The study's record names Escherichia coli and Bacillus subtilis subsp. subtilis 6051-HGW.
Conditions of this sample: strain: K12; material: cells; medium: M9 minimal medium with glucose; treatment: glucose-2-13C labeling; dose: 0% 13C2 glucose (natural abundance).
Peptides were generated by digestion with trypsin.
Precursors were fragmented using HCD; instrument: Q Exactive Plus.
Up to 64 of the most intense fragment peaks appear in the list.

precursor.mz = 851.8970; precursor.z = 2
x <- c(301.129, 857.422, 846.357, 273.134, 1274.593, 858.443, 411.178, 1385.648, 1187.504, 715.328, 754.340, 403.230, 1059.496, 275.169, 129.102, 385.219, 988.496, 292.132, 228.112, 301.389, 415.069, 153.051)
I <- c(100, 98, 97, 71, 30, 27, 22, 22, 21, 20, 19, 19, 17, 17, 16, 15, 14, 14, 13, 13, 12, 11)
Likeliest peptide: HYQSGAAMPDELQQK, probability 99%
Molecular formula: C72H111N21O25S
Monoisotopic mass: 1701.7781 Da
Share of listed intensity explained: 81%
Backbone bonds with an ion: 7 of 14
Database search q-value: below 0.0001
Protein: Dipeptidyl carboxypeptidase (dcp, P24171)
Taxon: Escherichia coli
Assigned peaks: 275.169 is y(2)+; 403.230 is y(3)+; 857.422 is y(7)+; 988.496 is y(8)+; 1059.496 is y(9)+; 1274.593 is y(12)+; 301.129 is b(2)+; 715.328 is b(7)+; 846.357 is b(8)+; 129.102 is y(1)-H2O+; 385.219 is y(3)-H2O+; 1385.648 is y(13)-NH3+; 411.178 is b(3)-H2O+; 273.134 is a(2)+